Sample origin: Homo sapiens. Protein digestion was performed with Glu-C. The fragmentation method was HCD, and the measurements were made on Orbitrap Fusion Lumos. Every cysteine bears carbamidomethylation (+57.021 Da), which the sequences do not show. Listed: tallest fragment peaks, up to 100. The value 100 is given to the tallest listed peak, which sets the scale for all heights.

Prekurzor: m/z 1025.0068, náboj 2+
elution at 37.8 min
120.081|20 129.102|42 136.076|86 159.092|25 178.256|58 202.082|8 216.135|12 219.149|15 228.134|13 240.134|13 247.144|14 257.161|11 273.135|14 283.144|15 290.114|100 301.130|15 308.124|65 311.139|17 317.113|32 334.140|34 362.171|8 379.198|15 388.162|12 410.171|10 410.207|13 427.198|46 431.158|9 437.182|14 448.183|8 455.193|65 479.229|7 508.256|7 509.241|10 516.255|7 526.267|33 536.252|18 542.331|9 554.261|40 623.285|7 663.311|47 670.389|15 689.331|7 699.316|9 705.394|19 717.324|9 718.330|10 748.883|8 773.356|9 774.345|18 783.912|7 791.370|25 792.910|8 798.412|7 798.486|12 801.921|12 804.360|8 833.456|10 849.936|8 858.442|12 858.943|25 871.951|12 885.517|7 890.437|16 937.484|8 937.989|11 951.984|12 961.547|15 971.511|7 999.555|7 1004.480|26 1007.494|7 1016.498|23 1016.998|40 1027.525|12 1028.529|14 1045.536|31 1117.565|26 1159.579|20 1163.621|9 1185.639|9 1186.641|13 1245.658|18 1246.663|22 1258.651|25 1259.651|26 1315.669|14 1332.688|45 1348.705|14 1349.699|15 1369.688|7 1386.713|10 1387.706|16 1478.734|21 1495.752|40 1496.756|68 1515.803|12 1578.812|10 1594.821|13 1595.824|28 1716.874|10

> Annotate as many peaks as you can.
334.14 is y2 +WE, 448.18 is y3 +N, 663.31 is y5 +KS, 791.37 is y6 +Q, 890.44 is y7 +V, 1004.48 is y8 +N, 1117.57 is y9 +L, 1245.66 is y10 +K, 1332.69 is y11 +S, 1495.75 is y12 +Y, 1594.82 is y13 +V, 308.12 is b3 +GSY, 455.19 is b4 +F, 554.26 is b5 +V, 717.32 is b6 +Y, 804.36 is b7 +S, 1045.54 is b9 +KL, 1159.58 is b10 +N, 1258.65 is b11 +V, 1386.71 is b12 +Q, 858.44 is b15 2+ +KSN, 431.16 is y3-NH3, 773.36 is y6-H2O, 774.35 is y6-NH3, 1315.67 is y11-NH3, 1478.73 is y12-NH3, 290.11 is b3-H2O, 437.18 is b4-H2O, 536.25 is b5-H2O, 699.32 is b6-H2O, 1027.53 is b9-H2O, 1369.69 is b12-NH3, 792.91 is b14-NH3 2+, 849.94 is b15-NH3 2+, 427.20 is a4, 526.27 is a5, 689.33 is a6, 1016.50 is precursor-NH3 2+, 202.08 is internal SN, 216.14 is internal SK, 219.15 is internal FV-CO, 228.13 is internal LN, 247.14 is internal FV, 257.16 is internal QK, 273.14 is internal NW-CO, 283.14 is internal YF-CO, 301.13 is internal NW, 311.14 is internal YF, 379.20 is internal YSK, 388.16 is internal SNW, 410.21 is internal YFV, 516.26 is internal KSNW, 120.08 is imm. F, 136.08 is imm. Y, 159.09 is imm. W, 1017.00 is precursor-NH3 2+ isotope, 1028.53 is b9-H2O isotope, 1246.66 is y10 isotope, 1259.65 is b11 isotope, 1387.71 is b12 isotope, 1496.76 is y12 isotope

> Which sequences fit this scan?
GSYFVYSKLNVQKSNWE - 0.99

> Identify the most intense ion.
What appears at m/z 290.114 is b3-H2O, namely the first 3 residues (GSY), charge 1+ after loss of water.